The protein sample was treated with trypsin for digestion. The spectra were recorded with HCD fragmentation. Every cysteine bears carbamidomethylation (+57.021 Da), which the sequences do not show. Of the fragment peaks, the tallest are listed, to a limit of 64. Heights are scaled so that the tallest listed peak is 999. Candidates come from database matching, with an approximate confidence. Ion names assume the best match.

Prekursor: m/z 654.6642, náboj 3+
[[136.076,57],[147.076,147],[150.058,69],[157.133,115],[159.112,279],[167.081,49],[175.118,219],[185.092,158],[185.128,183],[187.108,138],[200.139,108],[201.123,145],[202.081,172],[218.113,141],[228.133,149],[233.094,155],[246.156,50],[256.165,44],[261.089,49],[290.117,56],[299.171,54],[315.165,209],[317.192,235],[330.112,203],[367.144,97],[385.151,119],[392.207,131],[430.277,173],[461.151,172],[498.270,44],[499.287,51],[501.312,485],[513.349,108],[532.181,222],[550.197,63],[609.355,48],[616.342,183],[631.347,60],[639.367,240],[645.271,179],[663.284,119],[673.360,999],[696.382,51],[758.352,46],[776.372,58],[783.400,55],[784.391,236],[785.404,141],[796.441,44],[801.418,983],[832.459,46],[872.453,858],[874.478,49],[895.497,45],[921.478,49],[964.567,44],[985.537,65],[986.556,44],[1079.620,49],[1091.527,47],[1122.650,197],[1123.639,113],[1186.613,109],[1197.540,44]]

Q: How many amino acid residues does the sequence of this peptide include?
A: Length: 19 residues.

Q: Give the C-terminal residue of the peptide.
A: R, arginine.

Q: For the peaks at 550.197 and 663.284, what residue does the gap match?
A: Here the gap is 113.087, a match for leucine or isoleucine (L/I) with its residue mass of 113.084.

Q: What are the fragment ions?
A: {"175.118": "y1", "246.156": "y2", "317.192": "y3", "430.277": "y4", "501.312": "y5", "616.342": "y6", "673.360": "y7", "801.418": "y8", "872.453": "y9", "985.537": "y10", "1186.613": "y12", "261.089": "b2", "550.197": "b5", "663.284": "b6", "776.372": "b7", "783.400": "y8-H2O", "784.391": "y8-NH3", "392.207": "y8-H2O^2", "330.112": "b3-H2O", "461.151": "b4-H2O", "532.181": "b5-H2O", "645.271": "b6-H2O", "758.352": "b7-H2O", "233.094": "a2", "157.133": "int(AL-CO)", "185.128": "int(AL)", "200.139": "int(NL-CO)", "201.123": "int(LS)", "202.081": "int(SN)", "228.133": "int(NL)", "256.165": "int(ALA)", "290.117": "int(SMA)", "299.171": "int(NLA)", "315.165": "int(LSN)"}

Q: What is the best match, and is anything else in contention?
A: EMSMALLSNLAQGDALAAR (confidence 0.99)